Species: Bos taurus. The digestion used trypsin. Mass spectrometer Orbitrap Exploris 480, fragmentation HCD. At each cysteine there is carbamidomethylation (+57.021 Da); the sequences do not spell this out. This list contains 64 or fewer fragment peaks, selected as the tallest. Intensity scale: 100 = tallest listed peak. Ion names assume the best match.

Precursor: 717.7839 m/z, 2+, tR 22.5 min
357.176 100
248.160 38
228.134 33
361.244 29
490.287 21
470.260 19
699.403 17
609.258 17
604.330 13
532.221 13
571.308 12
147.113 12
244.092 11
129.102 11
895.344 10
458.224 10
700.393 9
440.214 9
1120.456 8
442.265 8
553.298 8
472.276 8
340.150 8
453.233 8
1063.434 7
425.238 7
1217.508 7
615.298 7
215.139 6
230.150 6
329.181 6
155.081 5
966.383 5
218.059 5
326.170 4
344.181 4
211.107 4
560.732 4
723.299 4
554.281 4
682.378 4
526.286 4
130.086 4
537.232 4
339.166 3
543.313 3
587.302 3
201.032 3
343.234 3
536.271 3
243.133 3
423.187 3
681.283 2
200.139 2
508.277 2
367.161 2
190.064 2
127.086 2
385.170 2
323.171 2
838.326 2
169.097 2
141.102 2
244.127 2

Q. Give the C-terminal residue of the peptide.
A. Residue: lysine (K).

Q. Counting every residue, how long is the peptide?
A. 14 residues in total.

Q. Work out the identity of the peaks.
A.
y1 +K: 147.113
y4 +TCE: 537.232
y6 +AD: 723.299
y7 +D: 838.326
y8 +G: 895.344
y9 +A: 966.383
y10 +P: 1063.434
y10^2: 532.221
y11 +G: 1120.456
y11^2: 560.732
y12 +P: 1217.508
y12^2: 609.258
b2 +GC: 218.059
y1-H2O: 129.102
y1-NH3: 130.086
a2: 190.064

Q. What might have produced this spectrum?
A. GCPGPAGDADTCEK
Certainty: confident, 99%

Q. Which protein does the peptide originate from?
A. Neutral amino acid transporter B(0) (SLC1A5, Q95JC7), residues 522 to 535.

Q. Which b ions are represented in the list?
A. b2.

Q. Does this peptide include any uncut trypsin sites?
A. No missed cleavages.

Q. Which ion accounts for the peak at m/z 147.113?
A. m/z 147.113 is y1: the last residue (K), charge 1+.